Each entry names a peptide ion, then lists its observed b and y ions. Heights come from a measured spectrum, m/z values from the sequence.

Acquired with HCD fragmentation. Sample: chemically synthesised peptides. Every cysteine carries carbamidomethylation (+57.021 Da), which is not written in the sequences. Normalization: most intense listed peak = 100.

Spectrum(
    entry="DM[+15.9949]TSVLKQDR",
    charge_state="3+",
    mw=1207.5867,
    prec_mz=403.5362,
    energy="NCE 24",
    peak_list={175.119: (7, "y1"), 209.606: (1, "y3^2"), 263.070: (11, "b2"), 273.653: (8, "y4^2"), 290.146: (4, "y2"), 330.195: (12, "y5^2"), 364.117: (2, "b3"), 379.730: (12, "y6^2"), 418.204: (23, "y3"), 423.246: (41, "y7^2"), 451.149: (1, "b4"), 473.769: (100, "y8^2"), 546.299: (17, "y4"), 547.287: (11, "y9^2"), 659.383: (12, "y5"), 758.452: (4, "y6"), 845.484: (2, "y7")}
)

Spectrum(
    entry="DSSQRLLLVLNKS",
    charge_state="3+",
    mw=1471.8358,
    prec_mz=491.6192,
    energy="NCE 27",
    peak_list={106.050: (22, "y1"), 203.066: (25, "b2"), 231.140: (6, "y4^2"), 234.145: (18, "y2"), 280.674: (23, "y5^2"), 287.633: (13, "b5^2"), 337.216: (16, "y6^2"), 344.175: (33, "b6^2"), 348.188: (36, "y3"), 400.717: (40, "b7^2"), 457.259: (32, "b8^2"), 461.272: (98, "y4"), 506.793: (5, "b9^2"), 528.350: (10, "y9^2"), 560.340: (100, "y5"), 574.258: (17, "b5"), 592.380: (20, "y10^2"), 635.896: (92, "y11^2"), 673.424: (80, "y6"), 679.412: (7, "y12^2"), 684.404: (7, "b12^2"), 687.342: (52, "b6"), 786.508: (8, "y7"), 800.426: (65, "b7"), 913.510: (39, "b8"), 1012.579: (7, "b9")}
)

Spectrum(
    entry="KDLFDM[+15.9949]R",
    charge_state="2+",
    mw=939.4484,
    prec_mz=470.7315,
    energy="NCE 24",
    peak_list={175.119: (4, "y1"), 244.129: (19, "b2"), 292.628: (1, "y4^2"), 322.154: (100, "y2"), 349.171: (1, "y5^2"), 357.213: (12, "b3"), 406.684: (1, "y6^2"), 437.181: (13, "y3"), 504.282: (4, "b4"), 584.250: (27, "y4"), 619.309: (58, "b5"), 697.334: (43, "y5"), 766.344: (1, "b6"), 812.361: (74, "y6")}
)

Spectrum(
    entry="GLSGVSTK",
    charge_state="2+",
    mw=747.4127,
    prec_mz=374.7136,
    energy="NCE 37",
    peak_list={147.113: (100, "y1"), 171.113: (20, "b2"), 248.160: (45, "y2"), 258.145: (53, "b3"), 335.193: (59, "y3"), 434.261: (8, "y4"), 491.282: (14, "y5"), 578.314: (40, "y6")}
)

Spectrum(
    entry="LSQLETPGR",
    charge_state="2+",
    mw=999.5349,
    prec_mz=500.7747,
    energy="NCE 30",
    peak_list={175.119: (30, "y1"), 201.123: (29, "b2"), 329.193: (60, "y3"), 400.717: (20, "y7^2"), 430.241: (52, "y4"), 442.266: (7, "b4"), 444.233: (13, "y8^2"), 559.283: (93, "y5"), 672.356: (100, "b6"), 672.367: (100, "y6"), 800.426: (24, "y7"), 887.458: (28, "y8")}
)

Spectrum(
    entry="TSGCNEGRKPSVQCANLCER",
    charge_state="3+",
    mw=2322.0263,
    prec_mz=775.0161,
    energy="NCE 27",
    peak_list={175.119: (24, "y1"), 189.087: (43, "b2"), 406.139: (24, "b4"), 495.725: (21, "b9^2"), 637.301: (44, "b12^2"), 667.303: (74, "y11^2"), 691.319: (35, "y5"), 701.331: (25, "b13^2"), 762.356: (72, "y6"), 781.346: (33, "b14^2"), 837.912: (74, "y14^2"), 862.347: (24, "b8"), 902.433: (29, "y15^2"), 922.387: (100, "y7"), 930.428: (27, "b17^2"), 959.455: (60, "y16^2"), 990.442: (52, "b9"), 1039.470: (29, "y17^2"), 1050.446: (64, "y8"), 1067.981: (67, "y18^2"), 1149.514: (25, "y9")}
)

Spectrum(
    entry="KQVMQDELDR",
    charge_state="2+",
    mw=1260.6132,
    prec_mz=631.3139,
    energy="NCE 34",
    peak_list={175.119: (56, "y1"), 257.161: (18, "b2"), 290.146: (6, "y2"), 356.229: (17, "b3"), 403.230: (13, "y3"), 430.203: (1, "b7^2"), 453.703: (2, "y7^2"), 486.745: (1, "b8^2"), 487.270: (5, "b4"), 532.273: (37, "y4"), 567.266: (1, "y9^2"), 615.328: (2, "b5"), 647.299: (22, "y5"), 730.355: (4, "b6"), 775.358: (29, "y6"), 859.398: (1, "b7"), 906.399: (77, "y7"), 972.482: (1, "b8"), 1005.467: (100, "y8"), 1087.509: (3, "b9"), 1133.526: (38, "y9")}
)

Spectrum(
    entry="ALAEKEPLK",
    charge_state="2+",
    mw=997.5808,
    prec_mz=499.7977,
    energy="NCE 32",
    peak_list={147.113: (28, "y1"), 185.128: (48, "b2"), 256.166: (9, "b3"), 260.197: (4, "y2"), 307.697: (1, "y5^2"), 357.250: (41, "y3"), 370.203: (3, "b7^2"), 372.219: (4, "y6^2"), 385.208: (3, "b4"), 407.737: (44, "y7^2"), 464.279: (29, "y8^2"), 486.292: (8, "y4"), 513.303: (2, "b5"), 614.387: (22, "y5"), 642.346: (13, "b6"), 739.398: (4, "b7"), 743.430: (25, "y6"), 814.467: (100, "y7"), 852.483: (8, "b8"), 927.551: (3, "y8")}
)

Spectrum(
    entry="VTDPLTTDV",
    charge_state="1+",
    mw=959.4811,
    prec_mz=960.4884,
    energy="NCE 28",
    peak_list={201.123: (4, "b2"), 233.113: (7, "y2"), 316.150: (13, "b3"), 334.161: (2, "y3"), 413.203: (24, "b4"), 435.209: (12, "y4"), 526.287: (37, "b5"), 548.293: (2, "y5"), 627.335: (66, "b6"), 645.345: (100, "y6"), 728.383: (25, "b7"), 760.372: (12, "y7"), 843.409: (17, "b8"), 861.420: (3, "y8")}
)

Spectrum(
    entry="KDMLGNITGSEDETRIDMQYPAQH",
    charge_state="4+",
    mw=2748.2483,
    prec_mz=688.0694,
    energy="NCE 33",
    peak_list={156.077: (100, "y1"), 226.616: (10, "y4^2"), 244.129: (5, "b2"), 284.135: (9, "y2"), 308.148: (1, "y5^2"), 330.163: (1, "b6^2"), 355.172: (5, "y3"), 375.170: (5, "b3"), 437.229: (8, "b8^2"), 452.225: (54, "y4"), 465.739: (2, "b9^2"), 488.254: (7, "b4"), 545.275: (7, "b5"), 615.289: (13, "y5"), 629.803: (1, "y10^2"), 659.318: (30, "b6"), 680.327: (4, "y11^2"), 743.347: (2, "y6"), 744.849: (4, "y12^2"), 772.402: (17, "b7"), 802.362: (12, "y13^2"), 866.883: (4, "y14^2"), 873.450: (4, "b8"), 874.388: (5, "y7"), 874.392: (5, "y23^3"), 910.399: (4, "y15^2"), 938.441: (4, "b17^2"), 938.910: (15, "y16^2"), 989.415: (11, "y8"), 989.434: (11, "y17^2"), 1003.962: (3, "b18^2"), 1017.503: (2, "b10"), 1067.991: (3, "b19^2")}
)

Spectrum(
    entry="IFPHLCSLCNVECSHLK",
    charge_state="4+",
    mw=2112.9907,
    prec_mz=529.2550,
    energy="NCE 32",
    peak_list={147.113: (21, "y1"), 260.197: (18, "y2"), 261.160: (23, "b2"), 322.663: (5, "y5^2"), 397.256: (21, "y3"), 428.213: (7, "b7^2"), 436.718: (10, "y7^2"), 484.288: (19, "y4"), 493.740: (3, "y8^2"), 495.271: (8, "b4"), 573.755: (5, "y9^2"), 608.355: (3, "b5"), 644.318: (65, "y5"), 768.386: (3, "b6"), 773.361: (100, "y6"), 855.418: (23, "b7"), 872.429: (32, "y7"), 986.472: (23, "y8")}
)

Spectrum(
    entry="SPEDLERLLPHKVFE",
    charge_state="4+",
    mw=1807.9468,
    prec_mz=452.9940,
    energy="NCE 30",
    peak_list={148.060: (100, "y1"), 185.092: (31, "b2"), 295.129: (53, "y2"), 314.135: (4, "b3"), 330.179: (4, "y5^2"), 378.706: (69, "y6^2"), 380.229: (3, "y9^3"), 394.197: (3, "y3"), 414.198: (8, "b7^2"), 423.243: (3, "y10^3"), 429.162: (6, "b4"), 435.248: (5, "y7^2"), 460.938: (20, "y11^3"), 470.740: (5, "b8^2"), 472.593: (5, "b12^3"), 499.280: (22, "y12^3"), 505.616: (3, "b13^3"), 522.292: (34, "y4"), 527.282: (6, "b9^2"), 542.295: (37, "y13^3"), 554.638: (3, "b14^3"), 569.840: (3, "y9^2"), 574.646: (82, "y14^3"), 634.362: (6, "y10^2"), 659.351: (19, "y5"), 690.904: (9, "y11^2"), 708.386: (2, "b12^2"), 748.417: (23, "y12^2"), 756.404: (60, "y6"), 812.938: (16, "y13^2"), 827.389: (2, "b7"), 869.488: (18, "y7"), 1053.557: (3, "b9")}
)